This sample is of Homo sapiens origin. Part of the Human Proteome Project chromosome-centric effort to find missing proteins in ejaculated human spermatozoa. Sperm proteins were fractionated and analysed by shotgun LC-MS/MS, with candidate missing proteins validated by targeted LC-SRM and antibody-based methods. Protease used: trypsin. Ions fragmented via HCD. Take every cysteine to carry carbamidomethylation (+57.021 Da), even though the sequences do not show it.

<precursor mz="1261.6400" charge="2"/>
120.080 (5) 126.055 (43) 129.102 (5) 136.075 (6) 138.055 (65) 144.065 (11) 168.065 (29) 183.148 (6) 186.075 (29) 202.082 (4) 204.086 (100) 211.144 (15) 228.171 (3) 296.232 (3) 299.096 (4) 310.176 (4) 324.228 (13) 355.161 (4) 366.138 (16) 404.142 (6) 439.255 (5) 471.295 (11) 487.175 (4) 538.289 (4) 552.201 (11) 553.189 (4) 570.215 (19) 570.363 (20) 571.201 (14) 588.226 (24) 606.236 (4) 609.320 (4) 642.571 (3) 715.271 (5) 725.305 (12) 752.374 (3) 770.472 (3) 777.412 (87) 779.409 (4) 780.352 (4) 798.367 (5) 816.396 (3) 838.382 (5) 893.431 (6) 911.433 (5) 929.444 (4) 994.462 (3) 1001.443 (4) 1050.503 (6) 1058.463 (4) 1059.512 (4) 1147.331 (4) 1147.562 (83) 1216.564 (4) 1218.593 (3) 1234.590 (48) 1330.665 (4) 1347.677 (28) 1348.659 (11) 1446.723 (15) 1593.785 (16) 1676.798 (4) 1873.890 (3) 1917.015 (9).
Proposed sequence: DSNSTTPLIFVLSPGTDPAADLYK
How sure: 99%
Lower-ranked matches: none close
Formula: C113H176N26O39 | Monoisotopic mass: 2521.2588 Da | Matched intensity: 51% | Bonds covered: 12 of 23 | From protein: Dynein axonemal heavy chain 1 (DNAH1, Q9P2D7) | Residues: 3666-3689 | Organism: Homo sapiens
Fragment annotation:
120.080  immonium F
129.102  y1-H2O
136.075  immonium Y
183.148  int. PL-CO
202.082  int. SN
211.144  int. PL
299.096  b3-H2O
310.176  y2
324.228  int. PLI
355.161  int. DPAA
404.142  b4
471.295  int. PLIF
487.175  b5-H2O
538.289  y4
570.363  int. PLIFV
588.226  b6-H2O
606.236  b6
609.320  y5
777.412  y7
798.367  b8-H2O
911.433  b9-H2O
929.444  b9
1050.503  y10
1059.512  b10-NH3
1147.562  y11
1216.564  y12-H2O
1234.590  y12
1330.665  y13-NH3
1347.677  y13
1446.723  y14
1593.785  y15
1917.015  y18